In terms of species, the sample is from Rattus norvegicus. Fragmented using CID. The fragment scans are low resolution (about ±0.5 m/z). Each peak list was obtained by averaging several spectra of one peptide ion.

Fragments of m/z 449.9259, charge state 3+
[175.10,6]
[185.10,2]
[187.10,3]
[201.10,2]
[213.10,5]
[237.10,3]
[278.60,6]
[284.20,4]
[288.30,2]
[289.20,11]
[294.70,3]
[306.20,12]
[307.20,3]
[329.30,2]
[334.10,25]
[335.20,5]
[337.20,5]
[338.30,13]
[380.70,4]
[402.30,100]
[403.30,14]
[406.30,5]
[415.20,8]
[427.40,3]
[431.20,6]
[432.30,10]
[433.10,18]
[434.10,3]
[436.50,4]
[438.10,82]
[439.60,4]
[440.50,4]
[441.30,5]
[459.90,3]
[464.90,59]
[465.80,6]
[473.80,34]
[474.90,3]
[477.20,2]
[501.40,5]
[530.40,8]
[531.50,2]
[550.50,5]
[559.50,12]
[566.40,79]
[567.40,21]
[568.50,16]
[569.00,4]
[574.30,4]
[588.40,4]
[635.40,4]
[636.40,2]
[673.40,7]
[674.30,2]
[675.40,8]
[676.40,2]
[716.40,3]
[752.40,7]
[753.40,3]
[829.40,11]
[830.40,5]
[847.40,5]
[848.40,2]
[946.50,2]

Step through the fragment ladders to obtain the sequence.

The uncharged mass of the precursor at m/z 449.9259 (3+) is 1346.756 Da.

From a start of water plus a proton (19.018), the y ions read from the C-terminal end:
y1 175.10: +156.08 = R
y2 289.20: +114.10 = N
y3 402.30: +113.10 = L/I
y4 501.40: +99.10 = V
y5 588.40: +87.00 = S
y6 675.40: +87.00 = S
The gap from the last y ion to the whole peptide (MH+) is 672.36, which corresponds to an unread stretch

b series, N-terminal residue first, counted from a proton (1.007):
b2 213.10: +212.09 = tentatively D + P, or L/I + V, order unknown
b4 477.20: +264.10 = tentatively T + Y, order unknown
b5 574.30: +97.10 = P
b6 673.40: +99.10 = V
b8 847.40: +174.00 = tentatively A + C, or S + S, order unknown
b9 946.50: +99.10 = V
Whole peptide (MH+, less water) minus the last b ion: 383.25 = an unread stretch

Result: [212.09 Da][264.10 Da]PVSSVLNR, incomplete where a mass is shown. Leu and Ile weigh the same, so both are written L.

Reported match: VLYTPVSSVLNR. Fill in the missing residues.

- VL: calculated 212.152, observed 212.09
- YT: calculated 264.111, observed 264.10
The whole peptide comes to 1346.756 Da, against 1346.756 measured.

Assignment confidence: secure
Labelled peaks:
mz,ion
175.10,y1
185.10,a2
213.10,b2
289.20,y2
294.70,y5²⁺
337.20,b6²⁺
338.30,y6²⁺
380.70,b7²⁺
402.30,y3
403.30,y3 iso1
464.90,b9-H2O²⁺
473.80,b9²⁺
477.20,b4
501.40,y4
530.40,b10²⁺
559.50,y10-H2O²⁺
574.30,b5
588.40,y5
673.40,b6
674.30,b6 iso1
675.40,y6
676.40,y6 iso1
829.40,b8-H2O
830.40,b8-H2O iso1
847.40,b8
848.40,b8 iso1
946.50,b9